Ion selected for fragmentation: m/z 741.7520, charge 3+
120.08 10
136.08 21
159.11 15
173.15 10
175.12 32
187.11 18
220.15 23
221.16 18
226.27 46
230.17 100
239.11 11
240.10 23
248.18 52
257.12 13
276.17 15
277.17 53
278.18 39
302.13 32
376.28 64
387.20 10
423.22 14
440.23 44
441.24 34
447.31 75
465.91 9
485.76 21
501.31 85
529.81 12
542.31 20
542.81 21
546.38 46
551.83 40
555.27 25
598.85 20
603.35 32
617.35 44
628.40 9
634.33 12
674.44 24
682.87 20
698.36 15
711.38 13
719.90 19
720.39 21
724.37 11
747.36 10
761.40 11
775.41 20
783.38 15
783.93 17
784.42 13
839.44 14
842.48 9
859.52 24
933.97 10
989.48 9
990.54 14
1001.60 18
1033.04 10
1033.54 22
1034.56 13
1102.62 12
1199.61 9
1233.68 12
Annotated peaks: 230.17 [whole tag], 501.31 [b5^2], 447.31 [y2], 376.28 [y1], 546.38 [y3], 617.35 [b7^2], 551.83 [b6^2], 674.44 [y4], 859.52 [y6], 775.41 [b10^2], 682.87 [b8^2], 1001.60 [b5], 839.44 [b11^2], 711.38 [b9^2], 1233.68 [b7], 842.48 [y6-NH3]
First choice: (+229.16)-LK(+229.16)EGDTMMGQQVAK(+229.16) (99%)
Modified residues: a TMT 6/10/11-plex tag on the N-terminus, a TMT 6/10/11-plex tag on K2 and a TMT 6/10/11-plex tag on K14
Mass error: -1.3 ppm
Bonds covered: 9 of 13
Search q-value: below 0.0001
Source protein: Prostaglandin reductase 1 (PTGR1, Q14914)
Residues: 57-70
Protein's organism: Homo sapiens

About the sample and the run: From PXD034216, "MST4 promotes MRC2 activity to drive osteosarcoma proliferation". Origin (species): Homo sapiens. Sample details: strain: SaOS-2; material: osteosarcoma cells; tmt mix: MST4 overexpression and empty vector control, three replicates each. Protein digestion was performed with trypsin. Spectra were recorded on Orbitrap Fusion using HCD fragmentation.